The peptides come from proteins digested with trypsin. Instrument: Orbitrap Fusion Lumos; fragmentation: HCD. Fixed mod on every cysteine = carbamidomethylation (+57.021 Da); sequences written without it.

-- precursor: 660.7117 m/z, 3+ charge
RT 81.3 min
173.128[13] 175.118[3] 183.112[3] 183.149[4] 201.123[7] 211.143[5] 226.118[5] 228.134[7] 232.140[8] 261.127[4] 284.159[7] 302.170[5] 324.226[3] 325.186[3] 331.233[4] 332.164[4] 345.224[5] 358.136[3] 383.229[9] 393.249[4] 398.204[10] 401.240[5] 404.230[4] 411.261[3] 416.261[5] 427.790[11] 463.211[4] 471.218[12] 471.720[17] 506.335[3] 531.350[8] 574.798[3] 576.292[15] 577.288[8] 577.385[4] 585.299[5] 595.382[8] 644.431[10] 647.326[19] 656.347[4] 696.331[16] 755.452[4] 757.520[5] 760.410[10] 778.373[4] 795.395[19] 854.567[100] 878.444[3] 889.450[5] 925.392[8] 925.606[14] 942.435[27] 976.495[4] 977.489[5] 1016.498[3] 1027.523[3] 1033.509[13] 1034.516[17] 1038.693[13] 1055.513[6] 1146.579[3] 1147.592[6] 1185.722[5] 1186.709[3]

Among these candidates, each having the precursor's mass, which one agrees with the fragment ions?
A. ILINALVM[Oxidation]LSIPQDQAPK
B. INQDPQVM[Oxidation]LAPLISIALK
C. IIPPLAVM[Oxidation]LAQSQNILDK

Candidate B: INQDPQVM[Oxidation]LAPLISIALK. The matched b and y ions number 0 for A, 16 for B and 1 for C.

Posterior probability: 99%
Matched peaks: 183.149 is internal PL-CO, 211.143 is internal PL, 226.118 is internal PQ, 228.134 is b2, 261.127 is internal M[Oxidation]L, 324.226 is internal PLI, 325.186 is internal PQV, 331.233 is y3, 332.164 is internal M[Oxidation]LA, 358.136 is internal NQD, 411.261 is internal PLIS, 427.790 is y8^2, 471.218 is b4, 531.350 is y5, 595.382 is internal PLISIA, 644.431 is y6, 696.331 is b6, 755.452 is y14^2, 757.520 is y7, 778.373 is b7-NH3, 795.395 is b7, 854.567 is y8, 925.392 is b8-NH3, 925.606 is y9, 942.435 is b8, 1027.523 is a9, 1038.693 is y10, 1055.513 is b9, 1185.722 is y11
Probable co-eluting peptide: SITVIGGGFLGSELACALGR [z=3] - 175.118 is y1, 201.123 is b2, 232.140 is y2, 302.170 is b3, 345.224 is y3, 401.240 is b4, 416.261 is y4, 576.292 is y5, 647.326 is y6, 760.410 is y7, 889.450 is y8, 1033.509 is y10